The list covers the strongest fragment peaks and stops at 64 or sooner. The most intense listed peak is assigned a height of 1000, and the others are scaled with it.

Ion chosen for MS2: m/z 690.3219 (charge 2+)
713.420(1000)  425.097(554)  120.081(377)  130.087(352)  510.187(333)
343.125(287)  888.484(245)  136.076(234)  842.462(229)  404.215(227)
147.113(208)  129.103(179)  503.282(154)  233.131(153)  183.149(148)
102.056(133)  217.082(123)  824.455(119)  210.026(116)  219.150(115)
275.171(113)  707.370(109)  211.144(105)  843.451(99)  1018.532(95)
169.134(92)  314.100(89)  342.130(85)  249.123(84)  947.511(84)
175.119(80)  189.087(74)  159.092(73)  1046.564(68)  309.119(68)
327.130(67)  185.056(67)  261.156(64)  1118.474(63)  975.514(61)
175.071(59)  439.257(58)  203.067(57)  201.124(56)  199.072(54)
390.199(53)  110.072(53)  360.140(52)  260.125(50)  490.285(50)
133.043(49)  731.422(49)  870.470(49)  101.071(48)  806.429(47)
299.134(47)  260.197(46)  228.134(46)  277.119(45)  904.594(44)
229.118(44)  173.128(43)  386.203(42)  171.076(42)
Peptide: TDC(+47.98)GLEPLVEGAK
Conf.: fairly high
Other possibilities: none
Theoretical neutral mass: 1378.6286 Da; Precursor mass error: +0.5 ppm; Intensity explained: 49%; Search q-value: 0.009; Source protein: Fructose-bisphosphate aldolase, glycosomal (ALD, P07752); Protein's organism: Trypanosoma brucei; Neutral mass: 1378.629 Da
Labelled peaks:
| m/z | ion |
|---|---|
| 147.113 | y1 |
| 275.171 | y3 |
| 404.215 | y4 |
| 503.282 | y5 |
| 713.420 | y7 |
| 842.462 | y8 |
| 217.082 | b2 |
| 425.097 | b4 |
| 129.103 | y1-H2O |
| 130.087 | y1-NH3 |
| 201.124 | y2-NH3 |
| 386.203 | y4-H2O |
| 824.455 | y8-H2O |
| 199.072 | b2-H2O |
| 189.087 | a2 |
| 183.149 | internal PL-CO |
| 211.144 | internal PL |
| 229.118 | internal VE |
| 439.257 | internal EPLV |
| 102.056 | immonium E |

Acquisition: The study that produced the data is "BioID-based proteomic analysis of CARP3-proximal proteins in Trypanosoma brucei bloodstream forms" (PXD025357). The sample was prepared from Trypanosoma brucei. Digest: trypsin. The mass spectrometer was Q Exactive. Processing: isotope clusters collapsed and converted to charge 1; other peaks left as measured.